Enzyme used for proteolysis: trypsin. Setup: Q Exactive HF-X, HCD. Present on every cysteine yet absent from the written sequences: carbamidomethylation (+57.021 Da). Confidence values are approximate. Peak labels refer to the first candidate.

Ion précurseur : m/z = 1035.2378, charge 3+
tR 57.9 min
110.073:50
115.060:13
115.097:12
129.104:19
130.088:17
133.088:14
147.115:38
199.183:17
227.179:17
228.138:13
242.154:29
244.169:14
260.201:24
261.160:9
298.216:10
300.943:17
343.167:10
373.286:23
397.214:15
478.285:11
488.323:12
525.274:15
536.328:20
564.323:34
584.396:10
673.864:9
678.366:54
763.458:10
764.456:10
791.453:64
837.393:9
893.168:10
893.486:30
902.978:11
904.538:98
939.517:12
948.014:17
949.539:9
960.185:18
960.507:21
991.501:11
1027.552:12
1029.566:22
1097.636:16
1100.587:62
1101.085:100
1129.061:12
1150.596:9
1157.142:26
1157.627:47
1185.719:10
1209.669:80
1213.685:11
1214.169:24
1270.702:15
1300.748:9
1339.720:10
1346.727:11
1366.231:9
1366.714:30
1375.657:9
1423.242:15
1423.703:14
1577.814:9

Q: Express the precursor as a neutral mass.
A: 3102.692 Da = 3 × (m/z − 1.00728).

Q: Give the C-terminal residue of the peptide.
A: Lysine, symbol K.

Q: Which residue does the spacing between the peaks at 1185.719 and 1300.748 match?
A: The gap comes to 115.029. The residue that fits is aspartate (D), residue mass 115.027.

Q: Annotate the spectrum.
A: imm H (110.073), y1-H2O (129.104), y1-NH3 (130.088), y1 (147.115), a2 (199.183), b2 (227.179), NI internal (228.138), y2 (260.201), b3 (298.216), DQV internal (343.167), y3 (373.286), PAID internal (397.214), HNII internal (478.285), PAIDQ internal (525.274), a5 (536.328), b5 (564.323), y11^2+ (673.864), b6 (678.366), a7 (763.458), b7 (791.453), b8 (904.538), b17^2+ (948.014), p-NH3^3+ (1029.566), y19^2+ (1100.587), y19^2+ isotope (1101.085), b11 (1185.719), y10 (1209.669), y22^2+ (1270.702), b12 (1300.748), y11 (1346.727)

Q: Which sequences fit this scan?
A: LLAEHNIIPAIDQVETHPYFSQVDLIK - secure

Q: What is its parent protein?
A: Aldo/keto reductase (ytbE, A0A1D2LK16, Brochothrix thermosphacta), residues 147 to 173.